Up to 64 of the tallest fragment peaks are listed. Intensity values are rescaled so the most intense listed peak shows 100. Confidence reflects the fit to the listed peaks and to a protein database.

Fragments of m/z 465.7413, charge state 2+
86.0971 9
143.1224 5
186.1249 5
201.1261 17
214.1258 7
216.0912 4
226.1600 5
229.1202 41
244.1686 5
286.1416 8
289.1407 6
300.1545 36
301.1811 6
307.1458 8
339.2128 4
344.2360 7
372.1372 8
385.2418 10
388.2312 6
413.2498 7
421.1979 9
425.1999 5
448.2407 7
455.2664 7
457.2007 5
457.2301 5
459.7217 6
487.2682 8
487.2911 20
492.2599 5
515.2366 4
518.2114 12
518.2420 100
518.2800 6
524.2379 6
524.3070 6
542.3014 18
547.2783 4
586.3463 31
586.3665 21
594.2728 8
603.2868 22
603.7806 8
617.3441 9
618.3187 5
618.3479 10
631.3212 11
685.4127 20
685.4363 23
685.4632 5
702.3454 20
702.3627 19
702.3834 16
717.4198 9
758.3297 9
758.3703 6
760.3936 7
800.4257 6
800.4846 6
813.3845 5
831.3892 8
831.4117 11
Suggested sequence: VEAIPNC[Carbamidomethyl]K 99%
Modifications: carbamidomethylation on C7
Chemical formula: C39H67N11O13S
Explained intensity: 38%
Cleavages seen: 5 of 7
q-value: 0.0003
From protein: Neutral amino acid transporter A (SLC1A4, P43007)
Taxon: Homo sapiens
Precursor neutral mass: 929.468 Da
Peaks accounted for:
  307.1458 y(2)
  518.2420 y(4)
  631.3212 y(5)
  702.3627 y(6)
  831.4117 y(7)
  229.1202 b(2)
  300.1545 b(3)
  413.2498 b(4)
  813.3845 y(7)-H2O
  201.1261 a(2)
  457.2301 precursor-NH3++
  372.1372 int(PNC[Carbamidomethyl])
  86.0971 immonium L/I

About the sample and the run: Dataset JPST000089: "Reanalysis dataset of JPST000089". Sample: Homo sapiens. Sample details: strain: TIG-120; material: dermal fibroblast cells. Proteolysis was carried out with trypsin. Which instrument? TripleTOF 5600.